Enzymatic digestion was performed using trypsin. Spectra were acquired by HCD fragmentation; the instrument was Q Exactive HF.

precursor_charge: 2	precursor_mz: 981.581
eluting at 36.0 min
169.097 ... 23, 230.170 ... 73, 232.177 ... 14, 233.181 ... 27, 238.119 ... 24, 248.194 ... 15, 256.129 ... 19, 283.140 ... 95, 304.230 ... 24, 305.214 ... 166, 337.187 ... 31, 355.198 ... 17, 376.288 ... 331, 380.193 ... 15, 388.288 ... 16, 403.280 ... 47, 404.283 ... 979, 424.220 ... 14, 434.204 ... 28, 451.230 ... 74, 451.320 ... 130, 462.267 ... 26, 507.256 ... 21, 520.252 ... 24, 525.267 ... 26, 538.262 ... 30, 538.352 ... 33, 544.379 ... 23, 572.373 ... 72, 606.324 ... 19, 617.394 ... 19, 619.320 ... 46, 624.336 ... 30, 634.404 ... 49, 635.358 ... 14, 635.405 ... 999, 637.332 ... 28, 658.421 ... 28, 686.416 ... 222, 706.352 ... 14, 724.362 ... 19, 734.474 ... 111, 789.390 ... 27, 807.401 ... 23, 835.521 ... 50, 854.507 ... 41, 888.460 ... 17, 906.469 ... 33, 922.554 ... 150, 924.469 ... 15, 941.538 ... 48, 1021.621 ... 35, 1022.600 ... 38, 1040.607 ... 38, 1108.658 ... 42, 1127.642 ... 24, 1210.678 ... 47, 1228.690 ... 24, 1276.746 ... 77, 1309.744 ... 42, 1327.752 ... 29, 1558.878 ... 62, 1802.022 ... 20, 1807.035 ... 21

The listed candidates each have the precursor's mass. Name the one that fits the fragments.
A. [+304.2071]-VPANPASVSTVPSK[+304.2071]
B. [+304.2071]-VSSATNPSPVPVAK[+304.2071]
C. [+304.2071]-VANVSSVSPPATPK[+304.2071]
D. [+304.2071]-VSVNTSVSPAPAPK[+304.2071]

The answer is A, [+304.2071]-VPANPASVSTVPSK[+304.2071].

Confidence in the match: very high, 99%
Assigned peaks: int PA at 169.10; int PAS-H2O at 238.12; int PAS at 256.13; int PAN at 283.14; tag ion at 305.21; int PASV at 355.20; a1 at 376.29; int PANP at 380.19; b1 at 404.28; int PANPA at 451.23; y1 at 451.32; int PANPAS at 538.26; y2 at 538.35; a3 at 544.38; b3 at 572.37; y3-H2O at 617.39; y3 at 635.41; a4 at 658.42; b4 at 686.42; y4 at 734.47; y5 at 835.52; b6 at 854.51; y6 at 922.55; b7 at 941.54; y7 at 1021.62; b8-H2O at 1022.60; b8 at 1040.61; y8 at 1108.66; b9 at 1127.64; b10-H2O at 1210.68; b10 at 1228.69; y10 at 1276.75; b11-H2O at 1309.74; b11 at 1327.75; y13 at 1558.88